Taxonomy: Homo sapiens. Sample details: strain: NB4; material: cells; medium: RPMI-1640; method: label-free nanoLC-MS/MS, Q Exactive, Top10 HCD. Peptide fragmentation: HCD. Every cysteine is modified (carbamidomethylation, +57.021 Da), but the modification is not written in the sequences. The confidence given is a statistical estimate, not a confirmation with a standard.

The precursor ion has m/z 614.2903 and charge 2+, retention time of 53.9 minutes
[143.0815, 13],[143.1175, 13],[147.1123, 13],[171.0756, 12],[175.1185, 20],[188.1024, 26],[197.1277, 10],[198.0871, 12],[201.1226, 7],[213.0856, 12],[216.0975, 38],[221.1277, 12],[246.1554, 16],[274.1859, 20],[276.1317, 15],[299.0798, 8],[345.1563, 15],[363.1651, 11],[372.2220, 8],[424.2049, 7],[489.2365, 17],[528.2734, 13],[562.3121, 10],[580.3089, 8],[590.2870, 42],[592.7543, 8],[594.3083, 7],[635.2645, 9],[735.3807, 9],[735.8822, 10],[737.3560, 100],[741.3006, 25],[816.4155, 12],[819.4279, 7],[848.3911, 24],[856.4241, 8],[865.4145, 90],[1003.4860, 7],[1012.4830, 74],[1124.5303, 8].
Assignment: NTFQFTNEAR
How sure: 99%
Close rivals: none
Modified residues: none | Formula: C53H78N16O18 | Monoisotopic mass: 1226.5680 Da | Precursor error: -1.6 ppm | Share of listed intensity explained: 65% | Bond coverage: 7 of 9 | Organism: Homo sapiens | Measured neutral mass: 1226.566 Da | Residues whose order the peaks leave open: N1-T2, N7-E8
Fragment assignments:
175.1185  y1
246.1554  y2
489.2365  y4
590.2870  y5
737.3560  y6
865.4145  y7
1012.4830  y8
216.0975  b2
363.1651  b3
848.3911  y7-NH3
424.2049  y7-H2O²⁺
198.0871  b2-H2O
345.1563  b3-H2O
188.1024  a2
276.1317  internal-FQ